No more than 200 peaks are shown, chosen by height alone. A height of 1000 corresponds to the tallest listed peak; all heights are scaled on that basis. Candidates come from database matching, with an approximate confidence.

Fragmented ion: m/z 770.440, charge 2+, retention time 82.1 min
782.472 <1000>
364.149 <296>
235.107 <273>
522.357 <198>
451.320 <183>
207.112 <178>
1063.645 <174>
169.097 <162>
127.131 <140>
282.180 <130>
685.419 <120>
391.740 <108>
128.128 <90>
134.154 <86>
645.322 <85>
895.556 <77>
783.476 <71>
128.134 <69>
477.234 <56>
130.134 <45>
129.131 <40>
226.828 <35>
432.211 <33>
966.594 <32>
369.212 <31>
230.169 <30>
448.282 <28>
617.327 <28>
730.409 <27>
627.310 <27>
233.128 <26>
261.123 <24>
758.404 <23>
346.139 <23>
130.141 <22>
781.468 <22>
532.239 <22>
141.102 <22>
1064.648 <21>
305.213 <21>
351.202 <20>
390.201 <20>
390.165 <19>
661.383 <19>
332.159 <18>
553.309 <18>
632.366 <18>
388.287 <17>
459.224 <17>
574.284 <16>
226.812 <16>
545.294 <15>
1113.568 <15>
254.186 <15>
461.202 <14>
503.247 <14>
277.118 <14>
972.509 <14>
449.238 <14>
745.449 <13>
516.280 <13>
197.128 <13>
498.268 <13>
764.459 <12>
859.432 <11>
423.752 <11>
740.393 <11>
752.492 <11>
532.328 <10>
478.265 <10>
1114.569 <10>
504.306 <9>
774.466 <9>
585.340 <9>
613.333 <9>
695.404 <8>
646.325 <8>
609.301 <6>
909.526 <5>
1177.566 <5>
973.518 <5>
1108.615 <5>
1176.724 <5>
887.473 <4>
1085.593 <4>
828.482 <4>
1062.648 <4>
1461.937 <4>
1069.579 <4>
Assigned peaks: [(451.32, "y1"), (522.36, "y2"), (685.42, "y3"), (782.47, "y4"), (895.56, "y5"), (448.28, "y5 2+"), (966.59, "y6"), (1063.65, "y7"), (532.33, "y7 2+"), (1176.72, "y8"), (235.11, "b2"), (364.15, "b3"), (477.23, "b4"), (574.28, "b5"), (645.32, "b6"), (758.40, "b7"), (764.46, "y4-H2O"), (346.14, "b3-H2O"), (459.22, "b4-H2O"), (627.31, "b6-H2O"), (740.39, "b7-H2O"), (207.11, "a2"), (449.24, "a4"), (617.33, "a6"), (730.41, "a7"), (141.10, "int(PA-CO)"), (169.10, "int(PA)"), (233.13, "int(PY-CO)"), (261.12, "int(PY)"), (277.12, "int(FE)"), (282.18, "int(LPA)"), (332.16, "int(PYA)"), (390.20, "int(FEL)"), (613.33, "int(PALPYA)"), (305.21, "cleaved tag"), (127.13, "tag reporter"), (128.13, "tag reporter"), (128.13, "tag reporter"), (129.13, "tag reporter"), (130.13, "tag reporter"), (130.14, "tag reporter"), (134.15, "tag reporter"), (646.33, "b6 M+1"), (783.48, "y4 M+1"), (1064.65, "y7 M+1")]
Candidate peptides: {"SFELPALPYAK(+304.21)": "confident"}
Mods: a TMTpro tag on K11
Intensity explained: 85%
Backbone bonds with an ion: 9 of 10
Precursor neutral mass: 1538.865 Da

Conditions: The peptides result from digestion with trypsin. Acquisition instrument: Orbitrap Fusion Lumos.